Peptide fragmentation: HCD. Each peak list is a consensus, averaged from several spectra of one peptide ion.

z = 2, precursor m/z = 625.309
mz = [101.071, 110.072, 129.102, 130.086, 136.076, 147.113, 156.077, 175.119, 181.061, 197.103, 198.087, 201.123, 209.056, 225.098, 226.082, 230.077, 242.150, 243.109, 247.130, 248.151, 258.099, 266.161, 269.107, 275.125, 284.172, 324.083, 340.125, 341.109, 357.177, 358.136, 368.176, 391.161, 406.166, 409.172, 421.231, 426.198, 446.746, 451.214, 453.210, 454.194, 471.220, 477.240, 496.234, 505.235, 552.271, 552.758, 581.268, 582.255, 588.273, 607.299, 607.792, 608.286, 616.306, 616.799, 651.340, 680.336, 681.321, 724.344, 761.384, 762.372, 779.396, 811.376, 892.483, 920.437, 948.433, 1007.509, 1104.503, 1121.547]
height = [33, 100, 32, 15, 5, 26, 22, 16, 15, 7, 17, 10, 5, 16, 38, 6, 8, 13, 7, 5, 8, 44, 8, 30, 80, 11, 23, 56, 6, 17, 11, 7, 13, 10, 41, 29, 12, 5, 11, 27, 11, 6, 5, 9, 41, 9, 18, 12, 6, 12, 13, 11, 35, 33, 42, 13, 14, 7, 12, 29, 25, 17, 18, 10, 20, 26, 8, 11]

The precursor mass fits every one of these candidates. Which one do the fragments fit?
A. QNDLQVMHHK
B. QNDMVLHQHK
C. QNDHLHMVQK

QNDLQVMHHK, candidate A.

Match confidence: almost certain
Ion assignments: 147.113 [y1], 284.172 [y2], 421.231 [y3], 552.271 [y4], 651.340 [y5], 779.396 [y6], 892.483 [y7], 446.746 [y7^2], 1007.509 [y8], 1121.547 [y9], 243.109 [b2], 358.136 [b3], 471.220 [b4], 129.102 [y1-H2O], 130.086 [y1-NH3], 266.161 [y2-H2O], 762.372 [y6-NH3], 225.098 [b2-H2O], 226.082 [b2-NH3], 340.125 [b3-H2O], 341.109 [b3-NH3], 453.210 [b4-H2O], 454.194 [b4-NH3], 581.268 [b5-H2O], 582.255 [b5-NH3], 680.336 [b6-H2O], 681.321 [b6-NH3], 811.376 [b7-H2O], 948.433 [b8-H2O], 101.071 [a1], 616.306 [p-H2O^2], 616.799 [p-NH3^2], 230.077 [internal ND], 242.150 [internal LQ], 247.130 [internal HH-CO], 269.107 [internal MH], 275.125 [internal HH], 357.177 [internal DLQ], 368.176 [internal VMH], 406.166 [internal MHH], 496.234 [internal QVMH], 505.235 [internal VMHH], 110.072 [imm. H]